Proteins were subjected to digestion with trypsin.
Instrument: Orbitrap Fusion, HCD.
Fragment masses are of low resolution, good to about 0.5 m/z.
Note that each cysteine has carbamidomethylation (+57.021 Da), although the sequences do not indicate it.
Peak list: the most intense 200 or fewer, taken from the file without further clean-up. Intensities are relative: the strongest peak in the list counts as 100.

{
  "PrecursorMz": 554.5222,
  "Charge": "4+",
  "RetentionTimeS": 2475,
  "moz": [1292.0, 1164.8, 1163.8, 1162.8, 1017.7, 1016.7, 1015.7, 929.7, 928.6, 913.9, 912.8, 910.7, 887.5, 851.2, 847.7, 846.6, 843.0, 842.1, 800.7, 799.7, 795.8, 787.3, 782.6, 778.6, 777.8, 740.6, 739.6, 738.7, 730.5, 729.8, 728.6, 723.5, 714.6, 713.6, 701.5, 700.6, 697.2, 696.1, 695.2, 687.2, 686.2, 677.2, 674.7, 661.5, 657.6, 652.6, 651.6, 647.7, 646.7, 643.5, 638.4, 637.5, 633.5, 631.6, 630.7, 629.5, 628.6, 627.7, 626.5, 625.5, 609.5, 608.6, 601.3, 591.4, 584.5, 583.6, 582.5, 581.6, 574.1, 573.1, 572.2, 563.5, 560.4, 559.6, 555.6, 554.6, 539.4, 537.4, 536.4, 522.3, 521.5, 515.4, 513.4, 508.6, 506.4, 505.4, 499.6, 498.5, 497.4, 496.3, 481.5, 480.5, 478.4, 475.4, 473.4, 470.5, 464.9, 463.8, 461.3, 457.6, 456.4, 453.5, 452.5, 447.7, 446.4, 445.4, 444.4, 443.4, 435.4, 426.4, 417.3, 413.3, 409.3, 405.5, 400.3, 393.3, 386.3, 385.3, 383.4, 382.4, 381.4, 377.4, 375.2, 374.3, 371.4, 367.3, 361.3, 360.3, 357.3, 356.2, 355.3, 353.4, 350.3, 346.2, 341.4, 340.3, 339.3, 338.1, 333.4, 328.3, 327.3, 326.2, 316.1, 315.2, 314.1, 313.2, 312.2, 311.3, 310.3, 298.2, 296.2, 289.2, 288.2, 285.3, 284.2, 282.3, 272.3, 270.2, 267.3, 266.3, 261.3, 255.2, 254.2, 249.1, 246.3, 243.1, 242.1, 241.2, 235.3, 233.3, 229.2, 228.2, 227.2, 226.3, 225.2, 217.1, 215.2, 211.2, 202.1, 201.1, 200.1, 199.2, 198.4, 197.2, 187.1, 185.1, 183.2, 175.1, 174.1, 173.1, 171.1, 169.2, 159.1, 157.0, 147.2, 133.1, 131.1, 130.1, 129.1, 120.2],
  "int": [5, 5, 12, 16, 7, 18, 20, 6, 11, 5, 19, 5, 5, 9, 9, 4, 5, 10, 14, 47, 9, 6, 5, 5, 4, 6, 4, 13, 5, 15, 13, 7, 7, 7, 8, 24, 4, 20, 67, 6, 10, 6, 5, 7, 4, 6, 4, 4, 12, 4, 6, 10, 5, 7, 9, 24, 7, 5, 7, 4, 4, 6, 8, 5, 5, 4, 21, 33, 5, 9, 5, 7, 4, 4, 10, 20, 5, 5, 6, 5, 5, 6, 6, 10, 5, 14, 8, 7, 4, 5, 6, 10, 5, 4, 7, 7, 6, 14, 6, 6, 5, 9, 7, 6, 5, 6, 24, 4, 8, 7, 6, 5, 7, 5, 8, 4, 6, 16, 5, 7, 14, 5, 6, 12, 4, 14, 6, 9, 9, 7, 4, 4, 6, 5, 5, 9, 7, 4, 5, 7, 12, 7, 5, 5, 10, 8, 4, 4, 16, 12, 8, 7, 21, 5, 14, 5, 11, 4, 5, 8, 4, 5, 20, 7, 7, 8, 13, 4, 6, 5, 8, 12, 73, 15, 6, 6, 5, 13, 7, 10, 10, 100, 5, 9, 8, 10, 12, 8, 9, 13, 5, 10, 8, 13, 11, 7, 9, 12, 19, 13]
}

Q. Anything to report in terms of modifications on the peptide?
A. No reportable modification.

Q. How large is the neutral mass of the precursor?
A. That works out to 2214.060 Da: (m/z − 1.00728) × 4.

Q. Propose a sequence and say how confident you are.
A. IIGTLQNSPEFSEAFHCHK
Confidence in the match: high

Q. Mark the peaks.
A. 147.2: y1, 444.4: y3, 581.6: y4, 728.6: y5, 799.7: y6, 928.6: y7, 1015.7: y8, 508.6: y8²⁺, 1162.8: y9, 646.7: y10²⁺, 695.2: y11²⁺, 738.7: y12²⁺, 795.8: y13²⁺, 227.2: b2, 385.3: b4, 498.5: b5, 626.5: b6, 740.6: b7, 480.5: b5-H2O, 199.2: a2, 284.2: y2 or b3, 120.2: F immonium, 445.4: y3 M+1, 800.7: y6 M+1, 929.7: y7 M+1, 1163.8: y9 M+1

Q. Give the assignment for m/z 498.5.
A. The signal at m/z 498.5 is annotated b5: the first 5 residues (IIGTL), charge 1+.

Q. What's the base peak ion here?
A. The ion a2 accounts for m/z 199.2: the first 2 residues (II), charge 1+, minus CO.

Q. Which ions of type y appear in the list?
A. y1, y3, y4, y5, y6, y7, y8, y9, y10, y11, y12 and y13.

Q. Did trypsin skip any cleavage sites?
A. Missed sites: 0.